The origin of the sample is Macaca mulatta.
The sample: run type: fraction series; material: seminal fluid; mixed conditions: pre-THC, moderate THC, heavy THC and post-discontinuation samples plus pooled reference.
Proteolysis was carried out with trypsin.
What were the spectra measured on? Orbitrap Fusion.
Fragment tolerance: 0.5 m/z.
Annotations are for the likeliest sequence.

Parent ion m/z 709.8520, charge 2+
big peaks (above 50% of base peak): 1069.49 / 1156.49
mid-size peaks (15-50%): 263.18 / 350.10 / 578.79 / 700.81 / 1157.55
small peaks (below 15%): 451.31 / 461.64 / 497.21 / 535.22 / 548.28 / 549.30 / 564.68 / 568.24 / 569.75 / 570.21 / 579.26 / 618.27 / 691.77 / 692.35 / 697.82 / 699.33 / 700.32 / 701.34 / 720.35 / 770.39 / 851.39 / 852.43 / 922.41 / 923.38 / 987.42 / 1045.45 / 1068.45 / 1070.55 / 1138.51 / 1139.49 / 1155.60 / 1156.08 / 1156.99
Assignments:
* 263.18 = y2
* 350.10 = y3
* 497.21 = y4
* 568.24 = y5
* 699.33 = y6
* 720.35 = b4
* 851.39 = b5
* 922.41 = b6
* 1069.49 = b7
* 1156.49 = b8
* 1138.51 = b8-H2O
* 1139.49 = b8-NH3
* 700.81 = precursor-H2O^2
* 700.32 = y6 isotope
* 852.43 = b5 isotope
* 923.38 = b6 isotope
* 1070.55 = b7 isotope
Top candidate: (+304.21)-AETNMAFSPF
Probability: 99%
Modifications: a TMTpro tag on the N-terminus
Monoisotopic mass: 1417.6872 Da
Matched intensity: 72%
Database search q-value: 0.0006
Termini: one end was not made by the enzyme
Stretches of unproven order: A1-N4, P9-F10